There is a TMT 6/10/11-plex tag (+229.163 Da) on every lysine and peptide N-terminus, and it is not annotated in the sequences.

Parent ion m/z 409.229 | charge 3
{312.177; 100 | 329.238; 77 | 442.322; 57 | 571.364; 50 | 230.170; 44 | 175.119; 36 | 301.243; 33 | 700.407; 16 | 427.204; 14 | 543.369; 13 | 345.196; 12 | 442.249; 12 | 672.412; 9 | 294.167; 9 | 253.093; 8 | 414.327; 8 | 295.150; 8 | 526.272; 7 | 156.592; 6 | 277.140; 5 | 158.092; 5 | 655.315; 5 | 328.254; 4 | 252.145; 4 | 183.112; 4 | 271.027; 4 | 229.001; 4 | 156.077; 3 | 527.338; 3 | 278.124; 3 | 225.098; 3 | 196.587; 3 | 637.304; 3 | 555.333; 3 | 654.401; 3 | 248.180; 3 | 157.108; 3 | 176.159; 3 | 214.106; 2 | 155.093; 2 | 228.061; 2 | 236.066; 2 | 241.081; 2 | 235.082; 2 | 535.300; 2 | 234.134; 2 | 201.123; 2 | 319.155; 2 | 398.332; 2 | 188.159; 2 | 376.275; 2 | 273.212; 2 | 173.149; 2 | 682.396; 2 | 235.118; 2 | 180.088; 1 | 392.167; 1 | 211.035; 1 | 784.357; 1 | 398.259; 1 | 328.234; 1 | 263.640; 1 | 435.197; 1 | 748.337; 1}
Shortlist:
* VLEEVDHR	firm
Chemical formula: C50[13C]4H89N14[15N]O17; Theoretical neutral mass: 1224.6665 Da; Matched intensity: 83%; Cleavages seen: 7 of 7; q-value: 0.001; Organism: Drosophila melanogaster; Neutral mass: 1224.665 Da; Residues the ladder does not order: none
Assignments:
{312.177; 100 [y2] | 329.238; 77 [b1] | 442.322; 57 [b2] | 571.364; 50 [b3] | 230.170; 44 [whole tag] | 175.119; 36 [y1] | 301.243; 33 [a1] | 700.407; 16 [b4] | 427.204; 14 [y3] | 543.369; 13 [a3] | 345.196; 12 [?] | 442.249; 12 [?] | 672.412; 9 [a4] | 294.167; 9 [y2-H2O] | 253.093; 8 [int. DH] | 414.327; 8 [a2] | 295.150; 8 [y2-NH3] | 526.272; 7 [y4] | 156.592; 6 [y2 2+] | 277.140; 5 [?] | 158.092; 5 [y1-NH3] | 655.315; 5 [y5] | 328.254; 4 [?] | 252.145; 4 [?] | 183.112; 4 [?] | 271.027; 4 [?] | 229.001; 4 [?] | 156.077; 3 [?] | 527.338; 3 [?] | 278.124; 3 [?] | 225.098; 3 [int. DH-CO] | 196.587; 3 [?] | 637.304; 3 [y5-H2O] | 555.333; 3 [?] | 654.401; 3 [?] | 248.180; 3 [?] | 157.108; 3 [y1-H2O] | 176.159; 3 [?] | 214.106; 2 [y3 2+] | 155.093; 2 [?] | 228.061; 2 [?] | 236.066; 2 [?] | 241.081; 2 [?] | 235.082; 2 [?] | 535.300; 2 [?] | 234.134; 2 [?] | 201.123; 2 [?] | 319.155; 2 [y5-H2O 2+] | 398.332; 2 [?] | 188.159; 2 [?] | 376.275; 2 [?] | 273.212; 2 [?] | 173.149; 2 [?] | 682.396; 2 [b4-H2O] | 235.118; 2 [?] | 180.088; 1 [?] | 392.167; 1 [?] | 211.035; 1 [?] | 784.357; 1 [y6] | 398.259; 1 [?] | 328.234; 1 [?] | 263.640; 1 [y4 2+] | 435.197; 1 [?] | 748.337; 1 [?]}

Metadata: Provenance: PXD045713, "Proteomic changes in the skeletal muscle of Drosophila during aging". Sample: Drosophila melanogaster. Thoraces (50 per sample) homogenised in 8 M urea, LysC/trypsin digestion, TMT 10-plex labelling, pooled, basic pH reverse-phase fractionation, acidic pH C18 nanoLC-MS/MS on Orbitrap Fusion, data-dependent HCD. The sample: run type: fraction series; strain: w1118; material: thorax (skeletal muscle), male; mixed conditions: age 1 week and 8 weeks; fraction: 3. Cleavage enzyme: trypsin. MS/MS on Orbitrap Fusion, fragmentation by HCD.